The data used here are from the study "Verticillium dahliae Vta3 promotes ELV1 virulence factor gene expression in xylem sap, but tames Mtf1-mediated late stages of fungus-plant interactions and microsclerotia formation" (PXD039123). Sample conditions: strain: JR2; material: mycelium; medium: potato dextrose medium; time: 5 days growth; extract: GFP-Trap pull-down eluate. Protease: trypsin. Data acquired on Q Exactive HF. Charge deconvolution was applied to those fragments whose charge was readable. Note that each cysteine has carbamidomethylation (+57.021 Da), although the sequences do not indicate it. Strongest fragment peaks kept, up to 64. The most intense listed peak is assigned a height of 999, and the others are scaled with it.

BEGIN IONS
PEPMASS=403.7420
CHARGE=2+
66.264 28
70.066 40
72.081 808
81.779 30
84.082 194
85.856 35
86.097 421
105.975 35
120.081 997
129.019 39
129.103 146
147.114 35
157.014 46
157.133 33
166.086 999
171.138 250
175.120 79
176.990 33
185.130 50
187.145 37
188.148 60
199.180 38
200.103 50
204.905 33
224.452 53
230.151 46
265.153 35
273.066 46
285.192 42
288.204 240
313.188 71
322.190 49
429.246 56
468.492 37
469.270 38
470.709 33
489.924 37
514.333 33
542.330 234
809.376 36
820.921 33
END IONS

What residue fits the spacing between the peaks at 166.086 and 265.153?
The spacing comes out at 99.067. That corresponds to valine (V), residue mass 99.068.

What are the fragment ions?
72.081: immonium V, 84.082: immonium K-NH3, 86.097: immonium L/I, 120.081: immonium F, 157.133: int. AL-CO, 166.086: y1, 185.130: int. AL, 200.103: int. GAA, 230.151: b2, 265.153: y2, 313.188: int. GAAL, 429.246: b5, 514.333: a6, 542.330: b6

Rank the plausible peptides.
TKGAALVF, probability 95%

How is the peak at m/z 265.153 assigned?
m/z 265.153 represents y2, namely the last 2 residues (VF), charge 1+.